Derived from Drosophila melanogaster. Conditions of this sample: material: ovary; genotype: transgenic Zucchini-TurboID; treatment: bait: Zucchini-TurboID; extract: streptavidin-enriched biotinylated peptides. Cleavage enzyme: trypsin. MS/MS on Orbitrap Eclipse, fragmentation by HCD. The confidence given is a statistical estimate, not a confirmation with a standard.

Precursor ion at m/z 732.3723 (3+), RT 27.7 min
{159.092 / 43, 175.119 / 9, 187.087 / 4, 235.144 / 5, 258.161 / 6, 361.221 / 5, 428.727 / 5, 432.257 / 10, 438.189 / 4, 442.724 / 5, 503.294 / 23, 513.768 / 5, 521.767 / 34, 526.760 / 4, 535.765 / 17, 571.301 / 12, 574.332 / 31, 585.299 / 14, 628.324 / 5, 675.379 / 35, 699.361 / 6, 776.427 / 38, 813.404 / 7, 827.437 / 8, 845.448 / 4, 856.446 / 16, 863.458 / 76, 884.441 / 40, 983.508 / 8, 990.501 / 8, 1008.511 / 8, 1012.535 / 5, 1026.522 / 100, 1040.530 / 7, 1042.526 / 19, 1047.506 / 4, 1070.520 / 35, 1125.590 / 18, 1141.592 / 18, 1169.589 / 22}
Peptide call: C(pyrocam)KRTVAGGAWVYSTTAAASVR
How sure: 0.70
Also possible: other (0.30)
Measured neutral mass: 2194.095 Da
Annotation:
159.09 → Imm-W
175.12 → y1
361.22 → y3
432.26 → y4
442.72 → b9^2+
503.29 → y5
513.77 → y10^2+
526.76 → b10-18^2+
535.77 → b10^2+
574.33 → y6
585.30 → b11^2+
628.32 → b5
675.38 → y7
699.36 → b6
776.43 → y8
813.40 → b8
845.45 → y9-18
856.45 → a9
863.46 → y9
884.44 → b9
1008.51 → y10-18
1026.52 → y10
1042.53 → a10
1070.52 → b10
1125.59 → y11
1141.59 → a11
1169.59 → b11